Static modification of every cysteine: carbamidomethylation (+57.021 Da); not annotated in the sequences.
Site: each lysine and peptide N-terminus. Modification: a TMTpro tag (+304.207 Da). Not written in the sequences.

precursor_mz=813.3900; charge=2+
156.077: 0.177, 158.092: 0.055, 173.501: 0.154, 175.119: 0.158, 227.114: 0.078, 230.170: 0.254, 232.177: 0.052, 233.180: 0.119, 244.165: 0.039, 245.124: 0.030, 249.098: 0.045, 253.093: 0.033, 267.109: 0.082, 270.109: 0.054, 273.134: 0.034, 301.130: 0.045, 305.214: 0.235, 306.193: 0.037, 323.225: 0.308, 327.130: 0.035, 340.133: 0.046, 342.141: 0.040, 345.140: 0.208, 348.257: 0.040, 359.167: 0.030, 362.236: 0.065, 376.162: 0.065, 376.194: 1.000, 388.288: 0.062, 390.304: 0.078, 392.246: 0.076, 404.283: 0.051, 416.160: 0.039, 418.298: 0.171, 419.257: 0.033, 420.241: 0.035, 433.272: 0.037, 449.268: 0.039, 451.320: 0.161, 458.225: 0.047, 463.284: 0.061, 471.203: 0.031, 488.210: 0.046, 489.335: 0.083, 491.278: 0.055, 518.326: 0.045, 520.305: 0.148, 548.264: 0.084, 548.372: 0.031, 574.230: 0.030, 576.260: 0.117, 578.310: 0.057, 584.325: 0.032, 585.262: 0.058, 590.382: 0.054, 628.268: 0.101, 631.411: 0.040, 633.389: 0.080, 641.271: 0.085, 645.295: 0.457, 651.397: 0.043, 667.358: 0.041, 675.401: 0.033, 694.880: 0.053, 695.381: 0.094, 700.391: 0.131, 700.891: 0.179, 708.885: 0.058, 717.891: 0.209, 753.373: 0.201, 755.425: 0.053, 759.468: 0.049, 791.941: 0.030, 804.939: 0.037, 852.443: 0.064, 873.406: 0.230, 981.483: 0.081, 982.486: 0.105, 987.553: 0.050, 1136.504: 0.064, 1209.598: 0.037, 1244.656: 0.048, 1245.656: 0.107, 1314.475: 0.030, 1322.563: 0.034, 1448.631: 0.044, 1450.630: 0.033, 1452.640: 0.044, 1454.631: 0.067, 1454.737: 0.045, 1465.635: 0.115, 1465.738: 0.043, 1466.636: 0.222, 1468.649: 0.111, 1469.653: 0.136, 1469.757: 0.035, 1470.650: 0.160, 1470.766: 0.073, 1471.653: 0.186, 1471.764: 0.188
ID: GEFDVEPGDGGSR (very high, 99%)
Modified residues: only the fixed ones
Monoisotopic mass: 1624.7654 Da
Error: +0.0 ppm
Share of listed intensity explained: 30%
Source protein: Adenylate cyclase type 3 (Adcy3, P21932)
Observed mass: 1624.765 Da
Order taken from the database: F3-D4, P7-D9, G10-S12
Explained peaks: 175.12: y1 | 376.19: y4 | 645.30: y7 | 873.41: y9 | 362.24: b1 | 491.28: b2 | 753.37: b4 | 852.44: b5 | 981.48: b6 | 158.09: y1-NH3 | 245.12: y2-NH3 | 359.17: y4-NH3 | 628.27: y7-NH3 | 463.28: a2 | 270.11: internal PGD | 327.13: internal PGDG | 305.21: tag ion

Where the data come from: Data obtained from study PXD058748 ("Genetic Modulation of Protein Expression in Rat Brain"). The origin of the sample is Rattus norvegicus. Experimental condition: material: whole brain. Enzymatic digestion was performed using trypsin. Instrument: Orbitrap Fusion, HCD.